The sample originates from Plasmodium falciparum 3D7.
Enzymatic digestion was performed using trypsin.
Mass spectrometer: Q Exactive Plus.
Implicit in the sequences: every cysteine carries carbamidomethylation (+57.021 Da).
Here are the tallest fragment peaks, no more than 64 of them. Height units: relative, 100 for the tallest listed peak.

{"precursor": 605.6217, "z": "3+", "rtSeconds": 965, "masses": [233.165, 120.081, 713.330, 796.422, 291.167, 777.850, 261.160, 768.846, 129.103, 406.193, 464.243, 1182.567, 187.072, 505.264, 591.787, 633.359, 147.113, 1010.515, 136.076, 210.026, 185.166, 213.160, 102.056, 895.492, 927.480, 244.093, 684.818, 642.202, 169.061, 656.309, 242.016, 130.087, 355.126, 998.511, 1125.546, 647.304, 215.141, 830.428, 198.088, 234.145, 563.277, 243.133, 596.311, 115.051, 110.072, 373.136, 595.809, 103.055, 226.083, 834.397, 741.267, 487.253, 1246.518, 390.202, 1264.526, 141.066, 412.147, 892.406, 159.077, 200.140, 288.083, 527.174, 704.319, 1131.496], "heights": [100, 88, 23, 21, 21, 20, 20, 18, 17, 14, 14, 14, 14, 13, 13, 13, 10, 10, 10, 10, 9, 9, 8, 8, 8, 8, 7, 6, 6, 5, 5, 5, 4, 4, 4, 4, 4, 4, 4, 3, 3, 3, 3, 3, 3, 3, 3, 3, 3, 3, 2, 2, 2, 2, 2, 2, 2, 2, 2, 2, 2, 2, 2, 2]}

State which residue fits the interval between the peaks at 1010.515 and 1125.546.
The distance between the peaks is 115.031, which fits the residue mass of aspartate (D), 115.027.

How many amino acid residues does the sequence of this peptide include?
It contains 17 residues.

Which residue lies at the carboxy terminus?
K, lysine.

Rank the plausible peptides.
FIEGGEGDDVYKVDGSK, 0.99

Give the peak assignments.
147.113: y1, 234.145: y2, 291.167: y3, 406.193: y4, 505.264: y5, 633.359: y6, 796.422: y7, 895.492: y8, 1010.515: y9, 1125.546: y10, 563.277: y10²⁺, 1182.567: y11, 591.787: y11²⁺, 656.309: y12²⁺, 684.818: y13²⁺, 713.330: y14²⁺, 777.850: y15²⁺, 834.397: y16²⁺, 261.160: b2, 390.202: b3, 129.103: y1-H2O, 130.087: y1-NH3, 487.253: y5-H2O, 647.304: y12-H2O²⁺, 704.319: y14-H2O²⁺, 768.846: y15-H2O²⁺, 233.165: a2, 115.051: int. GG, 159.077: int. EG-CO, 169.061: int. EG-H2O, 187.072: int. EG, 215.141: int. IE-CO, 226.083: int. EGG-H2O, 243.133: int. IE, 244.093: int. EGG, 288.083: int. GDD, 373.136: int. EGGE, 102.056: imm. E, 120.081: imm. F, 136.076: imm. Y